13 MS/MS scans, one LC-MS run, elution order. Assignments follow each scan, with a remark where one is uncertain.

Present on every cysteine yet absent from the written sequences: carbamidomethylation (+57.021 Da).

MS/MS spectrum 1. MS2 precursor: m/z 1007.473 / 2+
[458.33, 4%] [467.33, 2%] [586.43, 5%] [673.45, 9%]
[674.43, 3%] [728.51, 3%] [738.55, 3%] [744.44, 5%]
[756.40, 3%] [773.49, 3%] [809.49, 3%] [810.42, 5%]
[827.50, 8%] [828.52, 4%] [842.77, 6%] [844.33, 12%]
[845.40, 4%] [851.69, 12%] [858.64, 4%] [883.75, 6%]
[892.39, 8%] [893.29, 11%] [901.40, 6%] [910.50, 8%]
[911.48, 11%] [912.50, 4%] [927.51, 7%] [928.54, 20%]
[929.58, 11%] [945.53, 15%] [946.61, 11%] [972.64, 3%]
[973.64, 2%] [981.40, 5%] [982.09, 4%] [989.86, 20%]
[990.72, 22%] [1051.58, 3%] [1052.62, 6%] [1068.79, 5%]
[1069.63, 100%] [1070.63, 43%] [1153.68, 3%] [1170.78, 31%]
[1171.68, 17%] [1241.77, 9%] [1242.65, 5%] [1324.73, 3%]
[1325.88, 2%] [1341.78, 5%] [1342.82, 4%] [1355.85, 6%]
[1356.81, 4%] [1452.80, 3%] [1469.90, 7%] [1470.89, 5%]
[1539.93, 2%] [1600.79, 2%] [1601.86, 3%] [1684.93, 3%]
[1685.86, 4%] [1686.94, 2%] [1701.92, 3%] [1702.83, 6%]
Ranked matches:
#1 NVVTMNNATPNNASQESSK[Label:13C(6)15N(2)], probability 99%
Calculated mass: 2012.9313 Da | Cleavages seen: 14 of 18
What each peak is:
458.33	y4
586.43	y5
673.45	y6
674.43	y6 isotope
744.44	y7
756.40	b7-NH3
773.49	b7
827.50	b8-NH3
828.52	b8-NH3 isotope
844.33	b8
845.40	b8 isotope
851.69	y16²⁺
858.64	y8
892.39	y17-H2O²⁺
927.51	b9-H2O
928.54	b9-NH3
929.58	b9-NH3 isotope
945.53	b9
946.61	b9 isotope
972.64	y9
1051.58	y10-H2O
1052.62	y10-NH3
1069.63	y10
1070.63	y10 isotope
1153.68	y11-NH3
1170.78	y11
1171.68	y11 isotope
1241.77	y12
1242.65	y12 isotope
1324.73	b13-NH3
1325.88	b13-NH3 isotope
1341.78	b13
1342.82	b13 isotope
1355.85	y13
1356.81	y13 isotope
1452.80	y14-NH3
1469.90	y14
1470.89	y14 isotope
1539.93	b15-NH3
1600.79	y15
1601.86	y15 isotope
1684.93	y16-NH3
1685.86	b16
1686.94	b16 isotope
1701.92	y16

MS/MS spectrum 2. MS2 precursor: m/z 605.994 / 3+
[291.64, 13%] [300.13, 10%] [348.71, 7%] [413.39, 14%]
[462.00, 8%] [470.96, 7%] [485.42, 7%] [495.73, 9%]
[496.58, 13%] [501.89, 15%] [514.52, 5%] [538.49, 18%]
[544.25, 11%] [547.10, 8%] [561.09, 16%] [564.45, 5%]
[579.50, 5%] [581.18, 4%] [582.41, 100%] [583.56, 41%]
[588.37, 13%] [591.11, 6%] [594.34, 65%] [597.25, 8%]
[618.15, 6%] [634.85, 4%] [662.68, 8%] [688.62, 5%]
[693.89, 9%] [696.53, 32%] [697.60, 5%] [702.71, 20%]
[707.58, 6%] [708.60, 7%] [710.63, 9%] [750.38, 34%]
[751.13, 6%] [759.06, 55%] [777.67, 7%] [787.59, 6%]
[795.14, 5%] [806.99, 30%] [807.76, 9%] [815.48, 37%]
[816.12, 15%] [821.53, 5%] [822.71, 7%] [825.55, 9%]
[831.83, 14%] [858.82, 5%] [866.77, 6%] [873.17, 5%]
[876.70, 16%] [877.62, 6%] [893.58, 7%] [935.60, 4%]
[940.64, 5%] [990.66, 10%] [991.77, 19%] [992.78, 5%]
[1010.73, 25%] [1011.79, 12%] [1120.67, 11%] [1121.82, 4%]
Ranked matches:
#1 ADILK[Label:13C(6)15N(2)]LDVDENPSTAAK[Label:13C(6)15N(2)], probability 99%
Calculated mass: 1814.9597 Da | Cleavages seen: 12 of 16
What each peak is:
413.39	b4 or y8²⁺
462.00	y9-H2O²⁺
470.96	y9²⁺
485.42	y5
496.58	b9²⁺
544.25	y15³⁺
561.09	b10²⁺
564.45	y6-H2O
582.41	y6
583.56	y6 isotope
618.15	b11²⁺
662.68	b6
696.53	y7
697.60	y7 isotope
702.71	y13²⁺
759.06	y14²⁺
777.67	b7
815.48	y15²⁺
825.55	y8
831.83	b16²⁺
873.17	y16²⁺
876.70	b8
877.62	b8 isotope
940.64	y9
991.77	b9
992.78	b9 isotope
1120.67	b10
1121.82	b10 isotope

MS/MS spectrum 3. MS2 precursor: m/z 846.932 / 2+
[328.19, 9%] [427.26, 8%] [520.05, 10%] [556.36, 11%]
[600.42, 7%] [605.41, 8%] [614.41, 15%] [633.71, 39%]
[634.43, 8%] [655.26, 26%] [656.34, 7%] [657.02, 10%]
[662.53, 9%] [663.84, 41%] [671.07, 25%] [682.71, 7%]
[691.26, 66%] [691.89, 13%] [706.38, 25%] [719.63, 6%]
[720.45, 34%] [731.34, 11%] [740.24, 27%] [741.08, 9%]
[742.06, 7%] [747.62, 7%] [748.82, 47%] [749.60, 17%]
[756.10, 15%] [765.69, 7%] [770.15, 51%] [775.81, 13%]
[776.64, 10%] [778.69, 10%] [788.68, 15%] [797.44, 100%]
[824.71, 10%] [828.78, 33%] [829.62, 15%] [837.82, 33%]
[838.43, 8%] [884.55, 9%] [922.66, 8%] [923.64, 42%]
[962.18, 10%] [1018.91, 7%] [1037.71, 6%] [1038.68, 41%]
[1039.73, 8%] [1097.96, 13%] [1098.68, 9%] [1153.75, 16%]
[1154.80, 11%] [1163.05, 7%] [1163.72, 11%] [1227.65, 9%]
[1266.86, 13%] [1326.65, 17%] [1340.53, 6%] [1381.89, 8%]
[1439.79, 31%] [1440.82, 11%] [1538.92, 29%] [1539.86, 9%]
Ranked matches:
#1 VPDDLDDFNR[Label:13C(6)15N(4)]EIVK[Label:13C(6)15N(2)], probability 99%
Calculated mass: 1691.8485 Da | Cleavages seen: 11 of 13
What each peak is:
427.26	b4
520.05	y8²⁺
633.71	y10²⁺
655.26	b6
656.34	b6 isotope
662.53	y5
663.84	b11²⁺
691.26	y11²⁺
720.45	b12²⁺
748.82	y12²⁺
770.15	b13²⁺
788.68	y13-H2O²⁺
797.44	y13²⁺
837.82	precursor-H2O²⁺
923.64	y7
1038.68	y8
1039.73	y8 isotope
1153.75	y9
1154.80	y9 isotope
1266.86	y10
1326.65	b11
1381.89	y11
1439.79	b12
1440.82	b12 isotope
1538.92	b13
1539.86	b13 isotope

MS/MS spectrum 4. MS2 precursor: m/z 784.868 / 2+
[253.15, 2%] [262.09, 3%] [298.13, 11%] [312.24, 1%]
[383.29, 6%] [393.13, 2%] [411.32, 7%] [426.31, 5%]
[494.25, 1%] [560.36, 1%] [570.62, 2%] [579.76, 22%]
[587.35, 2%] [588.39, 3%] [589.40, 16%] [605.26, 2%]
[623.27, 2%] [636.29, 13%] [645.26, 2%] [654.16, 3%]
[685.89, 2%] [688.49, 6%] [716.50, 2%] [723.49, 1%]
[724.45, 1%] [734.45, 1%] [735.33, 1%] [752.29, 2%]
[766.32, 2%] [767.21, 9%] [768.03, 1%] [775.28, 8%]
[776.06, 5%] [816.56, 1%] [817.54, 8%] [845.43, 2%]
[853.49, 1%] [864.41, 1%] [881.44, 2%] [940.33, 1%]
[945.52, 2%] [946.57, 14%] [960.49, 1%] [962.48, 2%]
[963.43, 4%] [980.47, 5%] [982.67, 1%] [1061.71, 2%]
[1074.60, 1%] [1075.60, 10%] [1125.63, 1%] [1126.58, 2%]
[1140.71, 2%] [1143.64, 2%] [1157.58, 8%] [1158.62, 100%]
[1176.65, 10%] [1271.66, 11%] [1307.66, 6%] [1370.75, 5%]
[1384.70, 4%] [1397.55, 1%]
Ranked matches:
#1 FNMTEEEVYQLR[Label:13C(6)15N(4)], probability 99%
Calculated mass: 1567.7216 Da | Cleavages seen: 10 of 11
What each peak is:
262.09	b2
298.13	y2
426.31	y3
579.76	y9-H2O²⁺
589.40	y4
623.27	b5
688.49	y5
817.54	y6
881.44	b7
946.57	y7
962.48	b8-H2O
963.43	b8-NH3
980.47	b8
1075.60	y8
1143.64	b9
1158.62	y9-H2O
1176.65	y9
1271.66	b10
1307.66	y10
1384.70	b11

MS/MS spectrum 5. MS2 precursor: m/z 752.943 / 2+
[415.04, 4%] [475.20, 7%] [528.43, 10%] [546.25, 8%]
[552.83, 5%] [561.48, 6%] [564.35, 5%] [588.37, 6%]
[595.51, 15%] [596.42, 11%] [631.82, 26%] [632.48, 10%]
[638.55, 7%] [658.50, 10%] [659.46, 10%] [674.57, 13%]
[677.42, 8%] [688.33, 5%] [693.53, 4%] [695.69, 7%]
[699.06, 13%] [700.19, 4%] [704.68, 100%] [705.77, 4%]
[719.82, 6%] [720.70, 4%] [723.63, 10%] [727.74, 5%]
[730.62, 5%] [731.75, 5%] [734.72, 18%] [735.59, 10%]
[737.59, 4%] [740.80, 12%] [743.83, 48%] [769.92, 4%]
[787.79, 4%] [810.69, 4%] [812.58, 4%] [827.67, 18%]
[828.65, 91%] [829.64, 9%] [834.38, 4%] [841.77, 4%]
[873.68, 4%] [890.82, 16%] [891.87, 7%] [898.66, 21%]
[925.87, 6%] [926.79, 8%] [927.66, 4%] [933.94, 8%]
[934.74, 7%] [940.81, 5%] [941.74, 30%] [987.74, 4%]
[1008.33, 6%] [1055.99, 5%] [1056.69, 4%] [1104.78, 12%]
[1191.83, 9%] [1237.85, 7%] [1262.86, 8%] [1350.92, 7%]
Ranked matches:
#1 ELASYLPK[Label:13C(6)15N(2)]PMVIK[Label:13C(6)15N(2)], probability 99%
Calculated mass: 1503.8706 Da | Cleavages seen: 8 of 12
What each peak is:
415.04	y7²⁺
564.35	b5
595.51	y5
677.42	b6
743.83	precursor-H2O²⁺
828.65	y7
829.64	y7 isotope
941.74	y8
1104.78	y9
1191.83	y10
1237.85	b11
1262.86	y11
1350.92	b12

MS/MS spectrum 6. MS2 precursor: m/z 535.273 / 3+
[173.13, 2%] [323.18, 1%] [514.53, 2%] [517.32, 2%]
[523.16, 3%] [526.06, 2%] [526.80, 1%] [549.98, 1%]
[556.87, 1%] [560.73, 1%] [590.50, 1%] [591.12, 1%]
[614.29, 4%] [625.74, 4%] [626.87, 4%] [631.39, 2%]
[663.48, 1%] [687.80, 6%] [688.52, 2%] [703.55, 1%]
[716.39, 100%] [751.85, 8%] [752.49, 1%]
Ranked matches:
#1 TAGFDMYDLDLAK[Label:13C(6)15N(2)]K[Label:13C(6)15N(2)], probability 99%
Calculated mass: 1602.7934 Da | Cleavages seen: 4 of 13
What each peak is:
173.13	b2
614.29	y10²⁺
687.80	y11²⁺
716.39	y12²⁺
751.85	y13²⁺

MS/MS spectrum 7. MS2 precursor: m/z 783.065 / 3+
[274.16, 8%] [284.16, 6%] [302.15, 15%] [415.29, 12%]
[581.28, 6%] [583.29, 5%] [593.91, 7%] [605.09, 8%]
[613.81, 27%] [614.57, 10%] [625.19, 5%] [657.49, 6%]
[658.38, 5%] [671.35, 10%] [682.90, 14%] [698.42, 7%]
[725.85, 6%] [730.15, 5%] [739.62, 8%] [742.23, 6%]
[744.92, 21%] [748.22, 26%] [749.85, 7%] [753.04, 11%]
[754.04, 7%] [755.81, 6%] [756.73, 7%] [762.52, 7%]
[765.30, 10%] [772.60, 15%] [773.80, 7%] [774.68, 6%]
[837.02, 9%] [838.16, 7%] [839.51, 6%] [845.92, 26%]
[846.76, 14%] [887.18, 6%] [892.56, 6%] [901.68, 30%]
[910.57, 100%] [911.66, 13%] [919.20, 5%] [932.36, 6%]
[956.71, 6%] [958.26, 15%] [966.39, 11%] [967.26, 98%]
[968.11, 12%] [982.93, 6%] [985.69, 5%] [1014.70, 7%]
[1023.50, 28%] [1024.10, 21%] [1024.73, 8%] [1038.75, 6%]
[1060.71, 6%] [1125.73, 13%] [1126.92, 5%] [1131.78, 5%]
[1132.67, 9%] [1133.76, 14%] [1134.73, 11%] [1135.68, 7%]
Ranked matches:
#1 DWLIEEGYDEELGAR[Label:13C(6)15N(4)]PLR[Label:13C(6)15N(4)]R[Label:13C(6)15N(4)], probability 90%
Calculated mass: 2346.1747 Da | Cleavages seen: 8 of 18
What each peak is:
274.16	a2
284.16	b2-H2O
302.15	b2
415.29	b3
613.81	y10²⁺
657.49	b5
671.35	y11²⁺
682.90	y17³⁺
744.92	y18³⁺
753.04	y12²⁺
772.60	y13-H2O²⁺
837.02	y14-H2O²⁺
845.92	y14²⁺
901.68	y15-H2O²⁺
910.57	y15²⁺
967.26	y16²⁺
1023.50	y17²⁺

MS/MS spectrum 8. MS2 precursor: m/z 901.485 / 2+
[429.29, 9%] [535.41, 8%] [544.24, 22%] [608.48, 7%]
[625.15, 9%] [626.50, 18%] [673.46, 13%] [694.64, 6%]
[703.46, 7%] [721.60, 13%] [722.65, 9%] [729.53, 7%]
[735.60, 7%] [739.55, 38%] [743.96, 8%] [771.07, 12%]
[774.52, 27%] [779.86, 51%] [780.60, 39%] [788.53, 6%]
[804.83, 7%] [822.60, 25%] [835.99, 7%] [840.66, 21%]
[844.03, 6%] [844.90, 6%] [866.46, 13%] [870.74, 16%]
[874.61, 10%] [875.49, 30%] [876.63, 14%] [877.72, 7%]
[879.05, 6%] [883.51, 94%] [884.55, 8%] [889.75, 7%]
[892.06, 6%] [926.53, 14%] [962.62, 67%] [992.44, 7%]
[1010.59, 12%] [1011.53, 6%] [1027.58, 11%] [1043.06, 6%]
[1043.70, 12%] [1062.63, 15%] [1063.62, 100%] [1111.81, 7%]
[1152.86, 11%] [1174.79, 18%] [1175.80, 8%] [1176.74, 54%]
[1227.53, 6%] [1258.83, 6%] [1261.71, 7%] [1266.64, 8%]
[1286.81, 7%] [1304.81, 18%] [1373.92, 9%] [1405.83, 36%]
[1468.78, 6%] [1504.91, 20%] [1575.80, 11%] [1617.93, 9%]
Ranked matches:
#1 IIAVTQLTSTTEDMLR[Label:13C(6)15N(4)], probability 99%
Calculated mass: 1800.9531 Da | Cleavages seen: 12 of 15
What each peak is:
429.29	y3
608.48	b6-H2O
626.50	b6
673.46	y5
694.64	y12-H2O²⁺
703.46	y12²⁺
721.60	b7-H2O
739.55	b7
743.96	y13-H2O²⁺
774.52	y6
788.53	y14²⁺
822.60	b8-H2O
840.66	b8
875.49	y7
876.63	y7 isotope
962.62	y8
1063.62	y9
1111.81	b11-H2O
1176.74	y10
1258.83	b12
1286.81	y11-H2O
1304.81	y11
1373.92	b13
1405.83	y12
1504.91	y13 or b14
1575.80	y14
1617.93	b15

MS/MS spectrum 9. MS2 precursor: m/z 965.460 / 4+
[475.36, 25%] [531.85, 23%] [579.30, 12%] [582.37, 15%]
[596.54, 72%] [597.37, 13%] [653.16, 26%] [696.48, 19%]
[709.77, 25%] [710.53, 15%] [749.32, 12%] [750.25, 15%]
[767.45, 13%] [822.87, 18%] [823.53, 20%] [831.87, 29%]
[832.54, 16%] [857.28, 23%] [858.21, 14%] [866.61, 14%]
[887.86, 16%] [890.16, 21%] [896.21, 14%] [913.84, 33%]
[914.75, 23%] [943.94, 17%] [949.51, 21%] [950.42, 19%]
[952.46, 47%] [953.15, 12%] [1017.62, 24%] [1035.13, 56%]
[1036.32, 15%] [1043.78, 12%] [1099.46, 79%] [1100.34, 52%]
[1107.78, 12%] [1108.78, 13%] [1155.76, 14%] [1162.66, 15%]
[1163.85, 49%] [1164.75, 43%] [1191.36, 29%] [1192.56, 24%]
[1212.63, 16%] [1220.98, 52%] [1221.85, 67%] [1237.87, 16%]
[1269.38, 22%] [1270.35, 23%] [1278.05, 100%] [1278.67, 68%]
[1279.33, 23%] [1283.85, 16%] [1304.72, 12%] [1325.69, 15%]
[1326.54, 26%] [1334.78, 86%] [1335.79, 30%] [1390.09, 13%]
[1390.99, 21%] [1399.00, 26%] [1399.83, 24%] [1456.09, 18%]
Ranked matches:
#1 TEHNHDSQLEINNEEELLTLFDEEGN[Deamidated]EVLYRK, probability 40%
#2 TEHNHDSQLEINN[Deamidated]EEELLTLFDEEGNEVLYRK, probability 35%
#3 TEHNHDSQLEIN[Deamidated]NEEELLTLFDEEGNEVLYRK, probability 5%
These differ only in where the modification sits.
What each peak is (top candidate):
475.36	b8²⁺
531.85	b9²⁺
579.30	y4
596.54	b10²⁺
709.77	b12²⁺
896.21	b15²⁺
949.51	b8
1035.13	y17²⁺
1099.46	y18²⁺
1163.85	y19²⁺
1191.36	b10
1192.56	b10 isotope
1220.98	y20²⁺
1278.05	y21²⁺
1304.72	b11
1334.78	y22²⁺
1456.09	y24²⁺

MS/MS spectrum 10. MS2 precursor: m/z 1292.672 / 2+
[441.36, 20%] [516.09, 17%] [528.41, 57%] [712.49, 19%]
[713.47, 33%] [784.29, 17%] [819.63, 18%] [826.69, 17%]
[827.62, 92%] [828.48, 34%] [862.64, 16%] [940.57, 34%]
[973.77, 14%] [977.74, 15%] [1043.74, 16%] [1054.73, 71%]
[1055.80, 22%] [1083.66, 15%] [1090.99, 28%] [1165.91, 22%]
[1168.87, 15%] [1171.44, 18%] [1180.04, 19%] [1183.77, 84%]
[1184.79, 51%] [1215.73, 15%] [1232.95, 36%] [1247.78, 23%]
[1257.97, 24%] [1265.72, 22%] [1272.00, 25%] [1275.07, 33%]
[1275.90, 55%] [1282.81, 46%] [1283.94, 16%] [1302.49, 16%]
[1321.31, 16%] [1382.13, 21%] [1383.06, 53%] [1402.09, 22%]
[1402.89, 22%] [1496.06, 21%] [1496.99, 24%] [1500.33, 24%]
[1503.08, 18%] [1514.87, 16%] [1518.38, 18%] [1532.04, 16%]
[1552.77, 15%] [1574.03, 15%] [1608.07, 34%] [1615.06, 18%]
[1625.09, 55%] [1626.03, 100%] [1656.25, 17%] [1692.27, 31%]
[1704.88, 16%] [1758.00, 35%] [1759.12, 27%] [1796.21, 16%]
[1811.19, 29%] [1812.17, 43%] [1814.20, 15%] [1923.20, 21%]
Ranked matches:
#1 LIQQYQSVENVVENIDALSAGQR[Label:13C(6)15N(4)], probability 99%
Calculated mass: 2583.3168 Da | Cleavages seen: 13 of 22
What each peak is:
441.36	y4
528.41	y5
712.49	y7
827.62	y8
828.48	y8 isotope
862.64	y16²⁺
940.57	y9
1054.73	y10
1055.80	y10 isotope
1180.04	y21²⁺
1183.77	y11
1184.79	y11 isotope
1265.72	y12-NH3
1282.81	y12
1496.06	y14
1496.99	y14 isotope
1625.09	y15
1758.00	b15
1759.12	b15 isotope
1811.19	y17

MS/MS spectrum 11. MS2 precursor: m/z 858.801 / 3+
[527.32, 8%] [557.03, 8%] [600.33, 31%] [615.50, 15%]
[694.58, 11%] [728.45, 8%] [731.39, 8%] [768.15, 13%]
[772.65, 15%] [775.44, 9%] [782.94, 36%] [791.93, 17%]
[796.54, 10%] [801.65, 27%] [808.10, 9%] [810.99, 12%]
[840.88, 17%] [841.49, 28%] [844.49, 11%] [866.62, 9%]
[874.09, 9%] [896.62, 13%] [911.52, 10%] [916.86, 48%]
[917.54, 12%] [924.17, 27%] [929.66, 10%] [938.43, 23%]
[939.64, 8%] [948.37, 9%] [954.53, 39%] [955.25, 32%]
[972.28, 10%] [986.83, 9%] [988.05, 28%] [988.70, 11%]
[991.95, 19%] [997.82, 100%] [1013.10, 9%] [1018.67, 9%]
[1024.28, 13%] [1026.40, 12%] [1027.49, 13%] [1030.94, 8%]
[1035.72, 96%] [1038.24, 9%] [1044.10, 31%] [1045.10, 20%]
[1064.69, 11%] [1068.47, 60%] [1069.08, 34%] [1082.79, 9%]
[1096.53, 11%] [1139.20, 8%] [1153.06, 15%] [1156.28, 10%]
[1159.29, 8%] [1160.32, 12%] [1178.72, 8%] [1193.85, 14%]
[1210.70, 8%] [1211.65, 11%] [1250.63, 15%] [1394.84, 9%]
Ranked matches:
#1 AAIFDAHLLVLDDPELIQPIQDK, probability 25%
#2 LLFVMIAFVFILAACGNNSSK[Label:13C(6)15N(2)]DK[Label:13C(6)15N(2)], probability 15%
More than one sequence is compatible with the scan.
What each peak is (top candidate):
600.33	y5
728.45	y6
810.99	b15²⁺
841.49	y7
924.17	b17²⁺
954.53	y8
988.05	b18²⁺
1160.32	y20²⁺
1394.84	b13

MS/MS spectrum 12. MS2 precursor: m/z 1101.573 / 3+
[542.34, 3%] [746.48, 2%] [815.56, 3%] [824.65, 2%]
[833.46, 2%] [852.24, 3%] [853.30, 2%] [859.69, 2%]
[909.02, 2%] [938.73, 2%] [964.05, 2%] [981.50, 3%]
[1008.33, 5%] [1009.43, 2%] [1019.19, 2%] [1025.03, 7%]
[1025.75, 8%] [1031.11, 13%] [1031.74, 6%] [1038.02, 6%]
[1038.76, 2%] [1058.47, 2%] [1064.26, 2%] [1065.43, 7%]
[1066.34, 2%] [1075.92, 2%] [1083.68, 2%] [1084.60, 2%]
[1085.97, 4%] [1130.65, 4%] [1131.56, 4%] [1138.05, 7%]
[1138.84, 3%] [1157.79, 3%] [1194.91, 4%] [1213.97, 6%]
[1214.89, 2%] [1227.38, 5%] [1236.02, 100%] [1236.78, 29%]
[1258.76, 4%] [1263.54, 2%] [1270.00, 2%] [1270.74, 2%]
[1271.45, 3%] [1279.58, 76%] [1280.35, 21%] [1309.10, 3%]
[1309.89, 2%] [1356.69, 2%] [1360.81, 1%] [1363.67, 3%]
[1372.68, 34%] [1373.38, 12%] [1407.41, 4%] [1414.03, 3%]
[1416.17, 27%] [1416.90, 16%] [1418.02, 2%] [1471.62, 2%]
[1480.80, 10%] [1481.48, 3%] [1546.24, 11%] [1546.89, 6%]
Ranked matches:
#1 IVMESWSPLMNAQILNDETIK[Label:13C(6)15N(2)]DIAQELGK[Label:13C(6)15N(2)], probability 90%
Calculated mass: 3301.6909 Da | Cleavages seen: 6 of 28
What each peak is:
542.34	b5-H2O
746.48	b6
833.46	b7
852.24	y15²⁺
1008.33	y18²⁺
1031.11	y27³⁺
1236.02	y22²⁺
1279.58	y23²⁺
1372.68	y24²⁺
1416.17	y25²⁺ or b25-H2O²⁺
1546.24	b27²⁺ or y27²⁺

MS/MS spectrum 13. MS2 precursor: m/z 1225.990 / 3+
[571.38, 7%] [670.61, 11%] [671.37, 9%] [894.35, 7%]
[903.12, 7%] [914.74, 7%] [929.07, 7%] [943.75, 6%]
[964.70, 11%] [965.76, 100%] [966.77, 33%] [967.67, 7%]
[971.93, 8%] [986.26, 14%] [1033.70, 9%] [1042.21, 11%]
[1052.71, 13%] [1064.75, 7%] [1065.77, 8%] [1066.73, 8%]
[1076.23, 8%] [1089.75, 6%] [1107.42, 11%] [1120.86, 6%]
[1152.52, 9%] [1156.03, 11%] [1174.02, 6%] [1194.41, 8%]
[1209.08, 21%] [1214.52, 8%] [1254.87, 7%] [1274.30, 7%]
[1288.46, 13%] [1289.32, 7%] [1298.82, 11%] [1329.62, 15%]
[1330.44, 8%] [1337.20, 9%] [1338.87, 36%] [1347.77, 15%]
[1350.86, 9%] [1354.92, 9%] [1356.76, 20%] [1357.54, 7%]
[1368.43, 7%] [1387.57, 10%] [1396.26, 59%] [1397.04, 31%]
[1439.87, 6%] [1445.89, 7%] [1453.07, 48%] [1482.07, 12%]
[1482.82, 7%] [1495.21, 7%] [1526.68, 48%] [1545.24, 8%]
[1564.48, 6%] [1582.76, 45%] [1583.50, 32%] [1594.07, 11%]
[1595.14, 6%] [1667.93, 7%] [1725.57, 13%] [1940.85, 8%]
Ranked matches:
#1 QVDGIIFLGGTITEEMK[Label:13C(6)15N(2)]ELINQSSVPVVVSGTNGK[Label:13C(6)15N(2)], probability 75%
What each peak is:
571.38	y6
670.61	y7
943.75	b9
965.76	y10
966.77	y10 isotope
1042.21	b19²⁺
1064.75	y11
1089.75	b20-H2O²⁺
1156.03	b21²⁺
1288.46	y24²⁺
1298.82	b13-NH3
1338.87	y25²⁺
1582.76	y30²⁺
1594.07	y16
1595.14	y16 isotope

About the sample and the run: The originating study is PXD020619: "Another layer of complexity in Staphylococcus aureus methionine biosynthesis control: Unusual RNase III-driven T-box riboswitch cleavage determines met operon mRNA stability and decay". Organism: Staphylococcus aureus subsp. aureus str. Newman. Proteins were subjected to digestion with trypsin. Peptides were fragmented with CID. Fragments were measured at unit resolution, so match them within 0.5 m/z.